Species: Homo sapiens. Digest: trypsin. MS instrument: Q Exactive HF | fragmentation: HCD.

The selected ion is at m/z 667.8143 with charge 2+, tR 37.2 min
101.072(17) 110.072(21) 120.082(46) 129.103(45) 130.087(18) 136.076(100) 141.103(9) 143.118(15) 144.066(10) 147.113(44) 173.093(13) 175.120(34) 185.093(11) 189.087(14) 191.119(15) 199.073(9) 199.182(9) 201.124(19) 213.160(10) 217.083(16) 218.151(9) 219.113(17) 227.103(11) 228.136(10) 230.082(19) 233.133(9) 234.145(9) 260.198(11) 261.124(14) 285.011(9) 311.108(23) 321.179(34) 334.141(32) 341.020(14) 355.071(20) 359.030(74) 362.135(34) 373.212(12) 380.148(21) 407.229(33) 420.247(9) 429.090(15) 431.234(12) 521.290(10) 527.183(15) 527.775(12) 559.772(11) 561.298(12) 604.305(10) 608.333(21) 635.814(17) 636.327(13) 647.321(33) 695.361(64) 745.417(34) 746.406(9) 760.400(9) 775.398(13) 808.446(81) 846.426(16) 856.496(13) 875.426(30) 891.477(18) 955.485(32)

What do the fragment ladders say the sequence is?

The 2+ precursor at m/z 667.8143 corresponds to a neutral mass of 1333.614 Da.

From a start of water plus a proton (19.018), the y ions read from the C-terminal end:
y1 147.113: +128.095 = K
y2 234.145: +87.032 = S
y3 321.179: +87.034 = S
y4 420.247: +99.068 = V
y5 521.290: +101.043 = T
y6 608.333: +87.043 = S
y7 695.361: +87.028 = S
y8 808.446: +113.085 = L/I
y9 955.485: +147.039 = M(+15.99)
What remains between the final y ion and the whole peptide (MH+)? 379.14 = a gap, left open

The b series goes from the N-terminus, and its starting value is a proton (1.007):
b2 217.083: +216.076 = maybe C + L/I, or D + T, or E + S; order not shown
b3 380.148: +163.065 = Y
b4 527.183: +147.035 = M(+15.99)

These singly charged ions give only part of the sequence: <216.076>YM[+15.9949]LSSTVSSK. Each L may be isoleucine.

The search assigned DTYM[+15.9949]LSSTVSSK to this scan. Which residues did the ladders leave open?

The gap of 216.076 is DT, calculated 216.075.
The peptide's calculated mass is 1333.607 Da.

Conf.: 99%
Assigned peaks:
m/z 136.076: Imm-Y
m/z 808.446: y8
m/z 695.361: y7
m/z 129.103: y1-H2O
m/z 147.113: y1
m/z 321.179: y3
m/z 362.135: b3-H2O
m/z 955.485: y9
m/z 608.333: y6
m/z 380.148: b3
m/z 891.477: y9-CH4SO
m/z 130.087: y1-NH3
m/z 635.814: prec-CH4SO^2
m/z 217.083: b2
m/z 527.183: b4
m/z 189.087: a2
m/z 527.775: y10-CH4SO^2
m/z 559.772: y10^2
m/z 521.290: y5
m/z 420.247: y4
m/z 234.145: y2
m/z 199.073: b2-H2O